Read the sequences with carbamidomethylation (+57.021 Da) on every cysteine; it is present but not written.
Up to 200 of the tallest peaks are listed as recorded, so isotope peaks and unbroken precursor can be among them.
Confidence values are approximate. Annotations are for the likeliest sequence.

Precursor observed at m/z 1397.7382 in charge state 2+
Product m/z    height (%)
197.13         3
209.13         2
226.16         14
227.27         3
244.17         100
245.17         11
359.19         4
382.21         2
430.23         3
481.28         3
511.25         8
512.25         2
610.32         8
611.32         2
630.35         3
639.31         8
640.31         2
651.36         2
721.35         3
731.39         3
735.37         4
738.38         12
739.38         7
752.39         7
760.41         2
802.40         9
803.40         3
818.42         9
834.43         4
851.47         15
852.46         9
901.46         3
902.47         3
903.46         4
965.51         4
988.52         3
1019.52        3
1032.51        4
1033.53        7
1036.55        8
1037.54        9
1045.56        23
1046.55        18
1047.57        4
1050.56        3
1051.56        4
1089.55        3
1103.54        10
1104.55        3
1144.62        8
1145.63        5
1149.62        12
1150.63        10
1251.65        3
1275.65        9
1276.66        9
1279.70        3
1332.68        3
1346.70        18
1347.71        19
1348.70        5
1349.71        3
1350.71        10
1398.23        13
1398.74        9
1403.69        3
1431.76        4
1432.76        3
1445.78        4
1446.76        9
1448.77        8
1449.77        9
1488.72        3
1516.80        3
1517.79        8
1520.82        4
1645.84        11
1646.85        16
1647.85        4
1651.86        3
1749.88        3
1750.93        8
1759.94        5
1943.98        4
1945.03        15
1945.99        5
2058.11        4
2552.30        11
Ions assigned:
b2	197.13
y2-H2O	226.16
y2	244.17
y2 13C	245.17
y3	359.19
internal-PLGN	382.21
y4	430.23
b5	481.28
internal-PLGNE	511.25
internal-PLGNE 13C	512.25
b6	610.32
b6 13C	611.32
y6	630.35
internal-PLGNEQ	639.31
internal-PLGNEQ 13C	640.31
b7-NH3	721.35
y7	731.39
b7	738.38
b7 13C	739.38
y8	818.42
b8-NH3	834.43
b8	851.47
b8 13C	852.46
b9	965.51
y10	988.52
b10-NH3	1019.52
b10	1036.55
y11	1045.56
y11 13C	1046.55
y11 13C2	1047.57
y12	1144.62
y12 13C	1145.63
b11	1149.62
b11 13C	1150.63
y13	1275.65
y13 13C	1276.66
b13-NH3	1332.68
y14	1346.70
y14 13C	1347.71
b14-NH3	1431.76
b14-NH3 13C	1432.76
y15	1445.78
b14	1448.77
b14 13C	1449.77
y16	1516.80
y17	1645.84
y17 13C	1646.85
y17 13C2	1647.85
b17	1749.88
y20	1943.98
Suggested sequence: VPLGNEQINAIEAVAMVGGLSTSLADPK
Confidence: 99%
Explained intensity: 69%
Cleavages seen: 21 of 27
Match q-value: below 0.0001
Protein match: Polysaccharide export protein (Pden_1559, A1B2B5)

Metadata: The sample originates from Paracoccus denitrificans PD1222. Experimental condition: strain: PD1222; material: cells; time: mid-exponential phase; extract: SDS lysate, tryptic peptides (SP3). Proteins were cut into peptides with trypsin. Tandem mass spectra were obtained on Q Exactive.